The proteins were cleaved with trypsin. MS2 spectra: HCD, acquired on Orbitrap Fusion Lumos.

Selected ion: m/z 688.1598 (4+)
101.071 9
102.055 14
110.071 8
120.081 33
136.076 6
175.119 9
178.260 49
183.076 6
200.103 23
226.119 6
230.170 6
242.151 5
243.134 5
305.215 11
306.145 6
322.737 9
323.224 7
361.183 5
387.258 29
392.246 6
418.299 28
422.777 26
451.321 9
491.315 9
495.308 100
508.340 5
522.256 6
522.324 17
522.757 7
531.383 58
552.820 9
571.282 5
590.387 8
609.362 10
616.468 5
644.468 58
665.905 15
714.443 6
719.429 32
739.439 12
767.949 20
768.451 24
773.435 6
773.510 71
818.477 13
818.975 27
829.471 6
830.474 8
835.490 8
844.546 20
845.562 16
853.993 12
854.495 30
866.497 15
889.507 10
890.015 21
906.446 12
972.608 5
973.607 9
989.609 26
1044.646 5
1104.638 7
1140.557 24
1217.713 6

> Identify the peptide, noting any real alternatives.
(+304.21)-LLLEAQAATGFLLDPVK(+304.21)GER
Estimated confidence: 0.99

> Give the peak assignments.
175.119 is y1 | 361.183 is y3 | 989.609 is y6 | 495.308 is y6^2 | 1104.638 is y7 | 552.820 is y7^2 | 1217.713 is y8 | 609.362 is y8^2 | 665.905 is y9^2 | 739.439 is y10^2 | 767.949 is y11^2 | 818.477 is y12^2 | 853.993 is y13^2 | 889.507 is y14^2 | 418.299 is b1 | 531.383 is b2 | 644.468 is b3 | 773.510 is b4 | 844.546 is b5 | 972.608 is b6 | 616.468 is a3 | 200.103 is internal AQ | 243.134 is internal LE | 306.145 is internal TGF | 101.071 is imm(Q) | 102.055 is imm(E) | 120.081 is imm(F) | 305.215 is tag ion | 768.451 is y11^2 M+1 | 890.015 is y14^2 M+1

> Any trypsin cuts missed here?
n = 1; after K17.

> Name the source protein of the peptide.
Plectin (Plec, Q9QXS1), residues 3866 to 3885.

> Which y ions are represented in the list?
y1, y3, y6, y7, y8, y9, y10, y11, y12, y13 and y14.